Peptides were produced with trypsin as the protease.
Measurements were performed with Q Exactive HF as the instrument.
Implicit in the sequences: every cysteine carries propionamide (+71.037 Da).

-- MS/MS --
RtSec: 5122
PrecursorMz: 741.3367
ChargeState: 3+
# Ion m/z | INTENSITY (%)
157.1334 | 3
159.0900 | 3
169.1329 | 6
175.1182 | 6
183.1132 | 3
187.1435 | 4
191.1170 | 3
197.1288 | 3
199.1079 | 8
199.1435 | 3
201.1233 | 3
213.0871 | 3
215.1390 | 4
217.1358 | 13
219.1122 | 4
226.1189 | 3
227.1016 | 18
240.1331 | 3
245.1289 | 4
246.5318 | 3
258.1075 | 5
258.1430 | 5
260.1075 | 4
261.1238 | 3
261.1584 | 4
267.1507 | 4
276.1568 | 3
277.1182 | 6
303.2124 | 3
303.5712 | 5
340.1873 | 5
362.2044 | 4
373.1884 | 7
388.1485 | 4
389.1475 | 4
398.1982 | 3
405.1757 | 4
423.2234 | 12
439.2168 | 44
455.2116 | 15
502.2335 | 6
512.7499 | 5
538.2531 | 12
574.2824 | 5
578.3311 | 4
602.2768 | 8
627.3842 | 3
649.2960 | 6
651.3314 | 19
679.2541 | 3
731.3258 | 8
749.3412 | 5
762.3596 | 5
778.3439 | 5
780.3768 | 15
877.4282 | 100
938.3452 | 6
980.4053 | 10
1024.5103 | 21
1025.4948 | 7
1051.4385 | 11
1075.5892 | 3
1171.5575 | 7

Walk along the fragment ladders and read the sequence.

The precursor ion (m/z 741.3367, charge 3+) has a neutral mass of 2220.988 Da.

y ions read from the C-terminal end; the starting point is water plus a proton (19.018):
y2 276.1568: +257.1390 = a gap that fits E + K, or R + T (order open)
y3 423.2234: +147.0666 = F
y4 538.2531: +115.0297 = D
y5 651.3314: +113.0783 = L/I
y6 780.3768: +129.0454 = E
y7 877.4282: +97.0514 = P
y8 1024.5103: +147.0821 = F
Subtracting the last y ion from MH+: 1197.49 = an unread stretch

Start at 1.007 (a proton) and follow the b series from the N-terminus:
b2 245.1289: +244.1216 = a gap that fits F + P, or L/I + M (order open)
b3 373.1884: +128.0595 = Q
b4 502.2335: +129.0451 = E
b5 649.2960: +147.0625 = F
b6 778.3439: +129.0479 = E
b8 980.4053: +202.0614 = a gap that fits A + M, or D + S (order open)
b9 1051.4385: +71.0332 = A

Across the two ladders, b 1051.4385 to the complement of y 1024.5103: 147.05 = F

Combined: [244.1216]QEFE[202.0614]AFFPELDF[257.1390]. These steps give only the mass of each gap. Read L as L or I.

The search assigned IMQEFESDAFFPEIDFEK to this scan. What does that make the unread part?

244.1216 Da is IM, whose residues add up to 244.125.
202.0614 Da is SD, whose residues add up to 202.059.
257.1390 Da is EK, whose residues add up to 257.138.
Its calculated mass is 2220.993 Da, and the precursor gives 2220.988.

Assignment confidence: high, 99%
Identified fragments:
276.1568 y2
423.2234 y3
538.2531 y4
651.3314 y5
780.3768 y6
877.4282 y7
439.2168 y7++
1024.5103 y8
512.7499 y8++
1171.5575 y9
245.1289 b2
373.1884 b3
502.2335 b4
649.2960 b5
778.3439 b6
980.4053 b8
1051.4385 b9
258.1430 y2-H2O
762.3596 y6-H2O
217.1358 a2
191.1170 internal AF-CO
199.1079 internal PE-CO
219.1122 internal AF
227.1016 internal PE
258.1075 internal QE
260.1075 internal MQ
277.1182 internal EF
340.1873 internal PEI
389.1475 internal MQE
405.1757 internal QEF
455.2116 internal PEID
602.2768 internal PEIDF
731.3258 internal PEIDFE